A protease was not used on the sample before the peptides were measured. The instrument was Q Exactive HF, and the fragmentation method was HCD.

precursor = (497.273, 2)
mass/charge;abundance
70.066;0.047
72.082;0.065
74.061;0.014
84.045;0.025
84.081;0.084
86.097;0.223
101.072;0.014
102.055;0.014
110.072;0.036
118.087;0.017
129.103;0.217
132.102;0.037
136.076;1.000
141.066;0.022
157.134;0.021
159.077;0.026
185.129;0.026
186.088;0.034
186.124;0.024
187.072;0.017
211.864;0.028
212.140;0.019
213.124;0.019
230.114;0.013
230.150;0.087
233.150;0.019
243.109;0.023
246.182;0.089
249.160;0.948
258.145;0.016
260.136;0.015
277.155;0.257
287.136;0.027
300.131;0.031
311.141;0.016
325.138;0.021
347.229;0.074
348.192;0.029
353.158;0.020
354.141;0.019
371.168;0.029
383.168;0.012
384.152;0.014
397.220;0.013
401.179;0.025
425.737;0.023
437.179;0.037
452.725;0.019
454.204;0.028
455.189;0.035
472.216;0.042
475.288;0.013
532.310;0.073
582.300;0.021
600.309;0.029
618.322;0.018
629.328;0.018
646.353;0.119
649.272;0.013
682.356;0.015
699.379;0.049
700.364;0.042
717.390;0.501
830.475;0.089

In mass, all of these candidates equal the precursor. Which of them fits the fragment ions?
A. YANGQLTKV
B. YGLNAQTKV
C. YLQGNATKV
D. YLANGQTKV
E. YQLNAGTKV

D, i.e. YLANGQTKV. Matched ions (b and y): 4 for A, 5 for B, 7 for C, 10 for D and 5 for E.

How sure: 0.99
Marked peaks: 72.082 is Imm-V | 74.061 is Imm-T | 84.045 is Imm-Q-NH3 | 84.081 is Imm-K-NH3 | 86.097 is Imm-L/I | 101.072 is Imm-Q | 118.087 is y1 | 136.076 is Imm-Y | 157.134 is int LA-CO | 185.129 is int LA | 186.088 is int AN | 212.140 is int TK-H2O | 230.114 is int QT | 230.150 is int TK | 243.109 is int ANG | 246.182 is y2 | 249.160 is a2 | 258.145 is y5-NH3(2+) | 277.155 is b2 | 287.136 is int GQT | 300.131 is int NGQ | 347.229 is y3 | 348.192 is b3 | 371.168 is int ANGQ | 401.179 is int NGQT | 475.288 is y4 | 532.310 is y5 | 629.328 is y6-NH3 | 646.353 is y6 | 699.379 is y7-H2O | 700.364 is y7-NH3 | 717.390 is y7 | 830.475 is y8